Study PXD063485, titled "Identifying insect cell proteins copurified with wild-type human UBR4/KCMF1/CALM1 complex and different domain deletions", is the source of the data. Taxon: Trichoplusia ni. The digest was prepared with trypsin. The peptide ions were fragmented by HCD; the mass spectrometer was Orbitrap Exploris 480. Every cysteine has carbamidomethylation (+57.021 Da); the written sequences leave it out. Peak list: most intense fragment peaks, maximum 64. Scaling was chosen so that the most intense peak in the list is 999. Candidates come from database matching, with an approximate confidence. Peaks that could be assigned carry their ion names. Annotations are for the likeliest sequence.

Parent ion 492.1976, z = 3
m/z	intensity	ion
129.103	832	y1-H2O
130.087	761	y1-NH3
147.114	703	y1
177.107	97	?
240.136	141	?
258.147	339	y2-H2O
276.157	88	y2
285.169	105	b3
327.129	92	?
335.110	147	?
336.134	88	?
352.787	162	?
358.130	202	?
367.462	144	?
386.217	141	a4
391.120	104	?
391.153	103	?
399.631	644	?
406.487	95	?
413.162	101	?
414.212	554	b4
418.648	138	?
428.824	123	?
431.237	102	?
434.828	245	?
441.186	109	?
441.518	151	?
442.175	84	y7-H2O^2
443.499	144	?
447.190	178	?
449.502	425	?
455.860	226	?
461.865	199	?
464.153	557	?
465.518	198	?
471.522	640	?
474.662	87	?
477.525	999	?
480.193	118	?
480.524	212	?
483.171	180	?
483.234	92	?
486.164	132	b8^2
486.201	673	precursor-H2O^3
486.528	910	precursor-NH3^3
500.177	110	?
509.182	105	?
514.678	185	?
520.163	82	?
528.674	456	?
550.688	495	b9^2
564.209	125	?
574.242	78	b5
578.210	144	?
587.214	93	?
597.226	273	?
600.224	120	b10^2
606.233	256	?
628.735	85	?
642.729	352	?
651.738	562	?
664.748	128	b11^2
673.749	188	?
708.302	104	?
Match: RAGECTEEEVEK plus a calcium ion in place of two protons (+37.947 Da), site not determined (90%)
Protein's organism: Trichoplusia ni